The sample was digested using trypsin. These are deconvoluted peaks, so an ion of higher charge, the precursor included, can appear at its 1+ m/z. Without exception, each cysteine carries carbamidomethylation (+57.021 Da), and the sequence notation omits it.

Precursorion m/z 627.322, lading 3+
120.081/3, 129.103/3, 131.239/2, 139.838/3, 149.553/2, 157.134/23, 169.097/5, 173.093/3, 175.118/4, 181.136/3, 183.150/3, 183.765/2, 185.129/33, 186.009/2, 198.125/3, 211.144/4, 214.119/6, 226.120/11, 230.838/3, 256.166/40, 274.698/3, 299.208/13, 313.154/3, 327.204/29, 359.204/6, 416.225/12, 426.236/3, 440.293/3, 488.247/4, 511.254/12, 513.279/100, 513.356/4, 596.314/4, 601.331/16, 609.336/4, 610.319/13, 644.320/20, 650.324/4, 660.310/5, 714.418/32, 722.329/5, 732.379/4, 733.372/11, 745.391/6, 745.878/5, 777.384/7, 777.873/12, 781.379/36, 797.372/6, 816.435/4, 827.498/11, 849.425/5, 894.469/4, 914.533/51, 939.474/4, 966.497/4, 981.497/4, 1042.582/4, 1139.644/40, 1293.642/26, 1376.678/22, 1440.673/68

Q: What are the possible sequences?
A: LAAAIM(ox)GGVDAIHMPPGSR
Match probability: 98%

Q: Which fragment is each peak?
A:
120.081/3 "unknown", 129.103/3 "unknown", 131.239/2 "unknown", 139.838/3 "unknown", 149.553/2 "unknown", 157.134/23 "a2", 169.097/5 "unknown", 173.093/3 "unknown", 175.118/4 "y1", 181.136/3 "unknown", 183.150/3 "unknown", 183.765/2 "unknown", 185.129/33 "b2", 186.009/2 "unknown", 198.125/3 "unknown", 211.144/4 "unknown", 214.119/6 "internal AAA", 226.120/11 "unknown", 230.838/3 "unknown", 256.166/40 "b3", 274.698/3 "unknown", 299.208/13 "a4", 313.154/3 "unknown", 327.204/29 "b4", 359.204/6 "unknown", 416.225/12 "y4", 426.236/3 "unknown", 440.293/3 "b5", 488.247/4 "unknown", 511.254/12 "unknown", 513.279/100 "y5", 513.356/4 "unknown", 596.314/4 "unknown", 601.331/16 "unknown", 609.336/4 "unknown", 610.319/13 "unknown", 644.320/20 "y6", 650.324/4 "unknown", 660.310/5 "unknown", 714.418/32 "unknown", 722.329/5 "unknown", 732.379/4 "unknown", 733.372/11 "unknown", 745.391/6 "unknown", 745.878/5 "unknown", 777.384/7 "y15^2", 777.873/12 "unknown", 781.379/36 "y7", 797.372/6 "unknown", 816.435/4 "unknown", 827.498/11 "unknown", 849.425/5 "unknown", 894.469/4 "y8", 914.533/51 "unknown", 939.474/4 "unknown", 966.497/4 "unknown", 981.497/4 "unknown", 1042.582/4 "unknown", 1139.644/40 "unknown", 1293.642/26 "y13", 1376.678/22 "y14-CH4SO", 1440.673/68 "y14"

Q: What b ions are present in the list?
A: b2, b3, b4 and b5.

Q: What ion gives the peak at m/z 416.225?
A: Assignment for m/z 416.225: y4, i.e. the last 4 residues (PGSR), charge 1+.